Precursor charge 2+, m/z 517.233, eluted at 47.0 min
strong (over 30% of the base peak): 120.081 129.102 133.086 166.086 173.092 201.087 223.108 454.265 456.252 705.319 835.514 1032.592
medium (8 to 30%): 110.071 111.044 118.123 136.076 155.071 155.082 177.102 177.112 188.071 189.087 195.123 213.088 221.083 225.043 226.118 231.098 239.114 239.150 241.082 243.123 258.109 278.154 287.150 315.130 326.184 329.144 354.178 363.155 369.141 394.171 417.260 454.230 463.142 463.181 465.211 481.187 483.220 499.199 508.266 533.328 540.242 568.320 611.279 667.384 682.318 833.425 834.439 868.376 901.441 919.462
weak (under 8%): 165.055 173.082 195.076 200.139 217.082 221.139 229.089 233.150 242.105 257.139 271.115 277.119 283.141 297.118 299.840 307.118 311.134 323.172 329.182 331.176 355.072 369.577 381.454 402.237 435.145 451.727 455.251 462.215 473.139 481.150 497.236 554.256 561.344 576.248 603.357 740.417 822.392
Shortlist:
  AEQPAGGAEGF (very high, 99%)
Mods: none
Elemental formula: C44H64N12O17
Cleavages seen: 8 of 10
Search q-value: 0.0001
Organism: Homo sapiens
Assignments: immonium F = 120.081, y1 = 166.086, a2 = 173.092, b2 = 201.087, y2 = 223.108, int(PAG) = 226.118, int(GAE) = 258.109, int(PAGG) = 283.141, b3-H2O = 311.134, int(GGAE) = 315.130, b3 = 329.144, int(QPAG) = 354.178, int(PAGGAE) = 483.220, b5 = 497.236, b6 = 554.256, b7 = 611.279, b8 = 682.318, y8 = 705.319, b10 = 868.376

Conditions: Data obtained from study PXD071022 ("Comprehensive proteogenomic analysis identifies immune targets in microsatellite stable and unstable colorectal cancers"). This sample is of Homo sapiens origin. Recorded for this sample: material: primary tumor tissue (sigmoid colon); clinical group: colon adenocarcinoma; extract: HLA class I peptides (W6/32 immunoprecipitation). Was there a digestion step? No, the peptides were measured without protease treatment. Instrument of acquisition: Orbitrap Ascend.